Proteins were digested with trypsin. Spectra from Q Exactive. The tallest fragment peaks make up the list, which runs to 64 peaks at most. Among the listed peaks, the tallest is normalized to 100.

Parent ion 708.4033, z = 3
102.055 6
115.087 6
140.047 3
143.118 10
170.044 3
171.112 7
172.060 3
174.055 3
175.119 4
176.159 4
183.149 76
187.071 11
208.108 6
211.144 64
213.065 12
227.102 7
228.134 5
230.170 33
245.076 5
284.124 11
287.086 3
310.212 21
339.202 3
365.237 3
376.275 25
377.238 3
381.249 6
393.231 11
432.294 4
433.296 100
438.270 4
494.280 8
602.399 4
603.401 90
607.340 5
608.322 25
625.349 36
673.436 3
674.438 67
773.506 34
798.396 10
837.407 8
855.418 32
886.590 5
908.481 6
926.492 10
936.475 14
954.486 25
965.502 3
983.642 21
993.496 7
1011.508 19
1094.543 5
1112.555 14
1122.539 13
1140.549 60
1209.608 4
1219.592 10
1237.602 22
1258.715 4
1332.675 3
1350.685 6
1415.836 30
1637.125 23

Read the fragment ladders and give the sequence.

The precursor ion at m/z 708.4033 carries charge 3+, so its neutral mass is 2122.188 Da.

y series, read from the C-terminus, starting from water plus a proton (19.018):
y1 376.275: +357.257 = K(+229.16)
y2 433.296: +57.021 = G
y4 603.401: +170.105 = perhaps A + V, or G + L/I (order unknown)
y5 674.438: +71.037 = A
y6 773.506: +99.068 = V
y7 886.590: +113.084 = L/I
y8 983.642: +97.052 = P
MH+ exceeds the last y ion by 1139.55, corresponding to a gap (residues unknown)

b fragments, read from the N-terminus, starting with one proton (1.007):
b1 393.231: +392.224 = Y with the terminal +229.16
b2 494.280: +101.049 = T
b3 608.322: +114.042 = N
b4 798.396: +190.074 = W(+3.99)
b5 855.418: +57.022 = G
b6 954.486: +99.068 = V
b7 1011.508: +57.022 = G
b8 1140.549: +129.041 = E
b9 1237.602: +97.053 = P
b10 1350.685: +113.083 = L/I

These singly charged ions give only part of the sequence: [TMT6plex]-YTNW[Trp->Kynurenin]GVGEPLVA[170.105 Da]GK[TMT6plex]. Leu and Ile weigh the same, so both are written L.

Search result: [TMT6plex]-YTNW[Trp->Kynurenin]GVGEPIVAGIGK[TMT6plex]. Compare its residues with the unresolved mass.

Gap 170.105 -> GI (170.106)
Peptide mass: 2122.183 Da (calculated).

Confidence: 0.90
Marked peaks:
102.055,imm. E
143.118,int(VA-28)
171.112,int(VA)
183.149,int(PI-28)
187.071,int(GE)
211.144,int(PI)
227.102,int(EP)
228.134,int(VAG)
230.170,cleaved tag
284.124,int(GEP)
310.212,int(PIV)
365.237,a1
376.275,y1
381.249,int(PIVA)
393.231,b1
433.296,y2
438.270,int(PIVAG)
494.280,b2
603.401,y4
608.322,b3
674.438,y5
773.506,y6
798.396,b4
837.407,b5-18
855.418,b5
886.590,y7
926.492,a6
936.475,b6-18
954.486,b6
983.642,y8
993.496,b7-18
1011.508,b7
1112.555,a8
1122.539,b8-18
1140.549,b8
1209.608,a9
1219.592,b9-18
1237.602,b9
1332.675,b10-18
1350.685,b10